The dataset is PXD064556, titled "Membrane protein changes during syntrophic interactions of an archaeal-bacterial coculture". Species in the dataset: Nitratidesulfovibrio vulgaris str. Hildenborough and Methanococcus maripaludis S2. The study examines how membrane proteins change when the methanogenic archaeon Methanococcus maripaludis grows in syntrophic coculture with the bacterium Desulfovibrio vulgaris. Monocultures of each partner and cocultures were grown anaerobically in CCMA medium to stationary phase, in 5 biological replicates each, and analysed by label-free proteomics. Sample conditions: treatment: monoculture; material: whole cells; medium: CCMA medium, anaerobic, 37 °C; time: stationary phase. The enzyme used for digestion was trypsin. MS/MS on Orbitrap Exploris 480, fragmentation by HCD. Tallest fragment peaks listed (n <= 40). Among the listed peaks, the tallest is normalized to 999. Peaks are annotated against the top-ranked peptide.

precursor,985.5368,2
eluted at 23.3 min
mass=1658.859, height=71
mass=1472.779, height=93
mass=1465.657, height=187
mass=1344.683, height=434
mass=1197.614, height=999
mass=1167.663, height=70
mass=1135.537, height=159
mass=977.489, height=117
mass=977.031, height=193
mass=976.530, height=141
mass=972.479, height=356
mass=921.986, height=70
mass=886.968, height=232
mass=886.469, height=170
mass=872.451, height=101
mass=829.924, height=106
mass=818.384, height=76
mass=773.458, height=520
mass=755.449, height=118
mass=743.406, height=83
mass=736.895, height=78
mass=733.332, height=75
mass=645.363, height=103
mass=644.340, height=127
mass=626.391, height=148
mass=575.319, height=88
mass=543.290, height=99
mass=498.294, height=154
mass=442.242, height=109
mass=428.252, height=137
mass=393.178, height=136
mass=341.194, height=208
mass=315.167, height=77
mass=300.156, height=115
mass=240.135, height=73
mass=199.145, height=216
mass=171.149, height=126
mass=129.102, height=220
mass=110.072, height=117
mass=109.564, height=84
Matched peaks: 341.194 y3 +HGK, 442.242 y4 +T, 543.290 y5 +T, 644.340 y6 +T, 743.406 y7 +V, 872.451 y8 +E, 1197.614 y11 +PEV, 1344.683 y12 +F, 1472.779 y13 +K, 736.895 y13^2+, 829.924 y15^2+ +GE, 886.469 y16^2+ +I, 199.145 b2 +VV, 498.294 b5 +IGE, 626.391 b6 +K, 773.458 b7 +F, 129.102 y1-18, 755.449 b7-18, 171.149 a2, 976.530 parent-18^2+, 977.031 parent-17^2+, 300.156 int. IGE, 315.167 int. GEK, 428.252 int. IGEK, 110.072 immonium H, 886.968 y16^2+ 13C
Peptide call: VVIGEKFPEVEVTTTHGK [firm]
Mods: none | Chemical formula: C89H144N22O28 | Error: +3.6 ppm | Intensity explained: 75% | Bond coverage: 11 of 17 | Source protein: Peroxiredoxin (MMP1174, Q6LY19) | Position in protein: 2-19 | Stretches of unproven order: G4-E5, P8-V10, H16-K18
Probable second peptide in the scan: STFGISNEYPDDKNLDR, 2+, precursor 985.96. Ions: 393.178 b4, 972.479 y8, 1135.537 y9, 1465.657 y12